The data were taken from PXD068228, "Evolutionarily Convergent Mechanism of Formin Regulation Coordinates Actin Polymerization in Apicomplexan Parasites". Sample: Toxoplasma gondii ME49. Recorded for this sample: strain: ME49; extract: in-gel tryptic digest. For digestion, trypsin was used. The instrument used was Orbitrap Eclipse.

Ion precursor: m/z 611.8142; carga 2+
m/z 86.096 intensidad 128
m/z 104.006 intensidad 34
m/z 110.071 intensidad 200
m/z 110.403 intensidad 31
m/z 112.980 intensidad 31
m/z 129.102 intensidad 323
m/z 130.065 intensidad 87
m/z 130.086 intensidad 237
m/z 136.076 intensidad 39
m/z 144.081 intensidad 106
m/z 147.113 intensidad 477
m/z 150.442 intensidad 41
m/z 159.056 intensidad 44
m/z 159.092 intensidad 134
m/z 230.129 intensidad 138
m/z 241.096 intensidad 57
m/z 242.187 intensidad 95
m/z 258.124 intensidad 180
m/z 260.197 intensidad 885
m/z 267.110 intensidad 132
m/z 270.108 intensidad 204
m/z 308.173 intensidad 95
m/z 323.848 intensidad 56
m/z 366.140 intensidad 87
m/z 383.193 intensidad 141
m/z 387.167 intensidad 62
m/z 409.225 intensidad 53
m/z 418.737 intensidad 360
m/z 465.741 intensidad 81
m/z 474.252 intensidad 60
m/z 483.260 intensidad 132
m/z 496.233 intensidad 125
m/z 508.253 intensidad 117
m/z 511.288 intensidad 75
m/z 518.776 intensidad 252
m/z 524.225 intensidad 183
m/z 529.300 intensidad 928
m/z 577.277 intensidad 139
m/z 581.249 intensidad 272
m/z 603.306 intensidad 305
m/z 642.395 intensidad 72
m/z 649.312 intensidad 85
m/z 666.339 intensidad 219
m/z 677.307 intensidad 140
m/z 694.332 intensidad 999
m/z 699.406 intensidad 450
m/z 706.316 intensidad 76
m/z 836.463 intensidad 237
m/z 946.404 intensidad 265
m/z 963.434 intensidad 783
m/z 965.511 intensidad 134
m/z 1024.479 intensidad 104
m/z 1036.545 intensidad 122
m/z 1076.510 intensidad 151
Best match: WAEHGIPGDIK
Match confidence: 99%
Explained intensity: 84%
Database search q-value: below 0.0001
Precursor neutral mass: 1221.614 Da
Fragment matches: 694.33 (b6), 529.30 (y5), 260.20 (y2), 963.43 (b9), 147.11 (y1), 699.41 (y7), 418.74 (y8^2), 129.10 (y1-18), 603.31 (parent-17^2), 581.25 (b5), 518.78 (y10^2), 130.09 (y1-17), 836.46 (y8), 666.34 (a6), 270.11 (internal PGD), 110.07 (imm(H)), 524.23 (b4), 258.12 (b2), 1076.51 (b10), 383.19 (internal IPGD), 230.13 (a2), 965.51 (y9), 159.09 (imm(W)), 267.11 (internal EH), 483.26 (y9^2), 86.10 (imm(L/I)), 496.23 (a4), 1036.55 (y10), 242.19 (y2-18), 308.17 (internal HGI), 511.29 (y5-18), 387.17 (b3), 474.25 (y9-18^2)